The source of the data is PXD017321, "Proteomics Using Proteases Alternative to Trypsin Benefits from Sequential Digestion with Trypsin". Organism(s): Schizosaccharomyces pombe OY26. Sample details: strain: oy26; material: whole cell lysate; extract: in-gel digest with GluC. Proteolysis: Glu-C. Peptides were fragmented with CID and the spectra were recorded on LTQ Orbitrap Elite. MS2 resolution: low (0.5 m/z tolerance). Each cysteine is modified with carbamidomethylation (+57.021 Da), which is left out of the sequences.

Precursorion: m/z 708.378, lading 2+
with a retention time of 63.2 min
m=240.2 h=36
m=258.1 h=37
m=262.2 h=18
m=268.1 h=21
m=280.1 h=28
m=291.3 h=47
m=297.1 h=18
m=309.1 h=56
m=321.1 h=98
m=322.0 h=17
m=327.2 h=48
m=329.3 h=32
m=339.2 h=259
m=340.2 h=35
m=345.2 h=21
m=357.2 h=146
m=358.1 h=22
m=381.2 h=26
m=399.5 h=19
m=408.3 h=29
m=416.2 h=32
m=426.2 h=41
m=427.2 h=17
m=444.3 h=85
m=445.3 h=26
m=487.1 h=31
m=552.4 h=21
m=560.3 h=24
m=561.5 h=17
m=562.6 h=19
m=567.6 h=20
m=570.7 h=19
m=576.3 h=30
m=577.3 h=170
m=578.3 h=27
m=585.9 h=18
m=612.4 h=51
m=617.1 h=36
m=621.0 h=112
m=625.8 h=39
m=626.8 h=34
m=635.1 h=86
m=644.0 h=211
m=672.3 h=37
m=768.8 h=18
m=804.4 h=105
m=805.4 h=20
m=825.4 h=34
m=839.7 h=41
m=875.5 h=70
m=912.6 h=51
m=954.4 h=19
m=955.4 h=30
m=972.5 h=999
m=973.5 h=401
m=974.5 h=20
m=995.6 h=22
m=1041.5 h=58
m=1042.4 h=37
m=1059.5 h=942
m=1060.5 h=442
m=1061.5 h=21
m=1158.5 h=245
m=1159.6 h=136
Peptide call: [Acetyl]-SKVSPANIRSSVE (firm)
PTMs: acetylation on the N-terminus; Calculated mass: 1414.7416 Da; Share of listed intensity explained: 81%; Bonds covered: 8 of 12; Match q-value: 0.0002; Source protein: Large ribosomal subunit protein uL1A (rpl102, O14363); Protein positions: 2-14; Species: Schizosaccharomyces pombe; Neutral mass: 1414.741 Da; Order not fixed by the main ion series: N7-I8, S10-E13
Peak assignments: 240.2 b(2)-18, 258.1 b(2), 329.3 a(3), 339.2 b(3)-18, 357.2 b(3), 358.1 b(3) 13C, 416.2 a(4), 426.2 b(4)-18, 444.3 b(4), 445.3 b(4) 13C, 560.3 y(5)-17, 577.3 y(5), 578.3 y(5) 13C, 612.4 b(6), 635.1 b(12)^2 or y(12)-18^2, 644.0 y(12)^2, 672.3 y(6)-18, 804.4 y(7), 805.4 y(7) 13C, 875.5 y(8), 955.4 y(9)-17, 972.5 y(9), 973.5 y(9) 13C, 995.6 b(9), 1041.5 y(10)-18, 1059.5 y(10), 1060.5 y(10) 13C, 1158.5 y(11), 1159.6 y(11) 13C